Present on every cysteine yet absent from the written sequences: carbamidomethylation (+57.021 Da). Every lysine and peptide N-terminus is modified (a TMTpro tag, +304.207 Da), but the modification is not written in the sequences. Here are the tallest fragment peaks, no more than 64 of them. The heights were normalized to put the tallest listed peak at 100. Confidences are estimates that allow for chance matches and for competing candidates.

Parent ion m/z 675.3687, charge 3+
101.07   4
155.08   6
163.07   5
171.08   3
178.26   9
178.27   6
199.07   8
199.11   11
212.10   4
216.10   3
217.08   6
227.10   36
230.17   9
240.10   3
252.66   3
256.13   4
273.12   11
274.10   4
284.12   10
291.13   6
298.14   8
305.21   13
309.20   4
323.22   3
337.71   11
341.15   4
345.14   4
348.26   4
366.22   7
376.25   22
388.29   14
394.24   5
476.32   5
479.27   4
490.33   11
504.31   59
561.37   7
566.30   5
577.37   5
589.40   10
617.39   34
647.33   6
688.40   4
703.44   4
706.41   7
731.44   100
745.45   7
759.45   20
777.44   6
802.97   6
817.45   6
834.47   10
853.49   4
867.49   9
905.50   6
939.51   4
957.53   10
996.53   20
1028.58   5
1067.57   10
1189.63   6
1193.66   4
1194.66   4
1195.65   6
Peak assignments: 101.07 imm(Q) | 155.08 int GP | 163.07 y2 | 199.07 int SE-H2O | 199.11 int PE-CO | 212.10 int GGP | 216.10 int QS | 217.08 int SE | 227.10 int PE | 273.12 y3-H2O | 274.10 y3-NH3 | 284.12 int GPE | 291.13 y3 | 298.14 int PEA | 305.21 tag ion | 341.15 int GGPE | 345.14 int SEQ | 348.26 a1 | 376.25 b1 | 476.32 a2 | 490.33 int GK | 504.31 b2 | 561.37 int AGK | 577.37 int GKS | 589.40 a3 | 617.39 b3 | 647.33 y10^2 | 703.44 a5 | 706.41 int GKSE | 731.44 b5 | 759.45 b10^2 | 777.44 int KSEQ | 802.97 b11^2 | 867.49 b12^2 | 939.51 y6 | 957.53 b7 | 996.53 y7 | 1028.58 b8 | 1067.57 y8
Shortlist:
1. AQIGGPEAGKSEQSG - secure
Elemental formula: C73[13C]14H144N20[15N]4O30 | Monoisotopic mass: 2023.0831 Da | Precursor error: +0.6 ppm | Matched intensity: 78% | Bonds covered: 11 of 14 | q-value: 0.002 | Organism: Mus musculus | Order taken from the database: P6-E7, S14-G15

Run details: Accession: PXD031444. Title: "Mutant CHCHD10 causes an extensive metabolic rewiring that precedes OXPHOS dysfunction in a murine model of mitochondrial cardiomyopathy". Species: Mus musculus. Sample details: material: heart. The enzyme used for digestion was trypsin. Mass spectrometer Orbitrap Fusion Lumos, fragmentation HCD.